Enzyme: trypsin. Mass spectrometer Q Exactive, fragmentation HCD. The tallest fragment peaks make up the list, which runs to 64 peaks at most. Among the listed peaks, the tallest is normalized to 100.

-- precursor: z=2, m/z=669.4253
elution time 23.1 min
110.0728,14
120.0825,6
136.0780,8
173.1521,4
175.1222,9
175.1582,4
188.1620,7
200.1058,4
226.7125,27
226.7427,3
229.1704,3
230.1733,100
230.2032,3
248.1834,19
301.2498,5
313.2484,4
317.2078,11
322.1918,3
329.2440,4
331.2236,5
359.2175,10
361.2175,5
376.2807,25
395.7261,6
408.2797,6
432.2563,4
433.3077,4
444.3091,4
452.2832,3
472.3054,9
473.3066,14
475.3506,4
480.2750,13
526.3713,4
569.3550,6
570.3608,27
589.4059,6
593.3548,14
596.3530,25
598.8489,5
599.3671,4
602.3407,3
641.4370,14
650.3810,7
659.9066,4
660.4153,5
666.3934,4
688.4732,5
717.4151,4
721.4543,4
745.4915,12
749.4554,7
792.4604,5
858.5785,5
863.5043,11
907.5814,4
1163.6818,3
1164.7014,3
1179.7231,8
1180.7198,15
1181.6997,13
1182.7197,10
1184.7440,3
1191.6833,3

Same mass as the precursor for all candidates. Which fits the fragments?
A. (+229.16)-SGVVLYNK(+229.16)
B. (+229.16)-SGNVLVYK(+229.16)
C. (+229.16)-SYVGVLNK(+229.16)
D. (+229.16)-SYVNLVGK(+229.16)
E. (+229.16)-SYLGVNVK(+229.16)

E ((+229.16)-SYLGVNVK(+229.16)).

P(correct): 0.99
Annotated peaks:
y1: 376.2807
y2: 475.3506
y3: 589.4059
y4: 688.4732
y5: 745.4915
y6: 858.5785
b1: 317.2078
b2: 480.2750
b3: 593.3548
b4: 650.3810
b5: 749.4554
b6: 863.5043
a2: 452.2832
a5: 721.4543
p-H2O^2: 660.4153
immonium Y: 136.0780
whole tag: 230.1733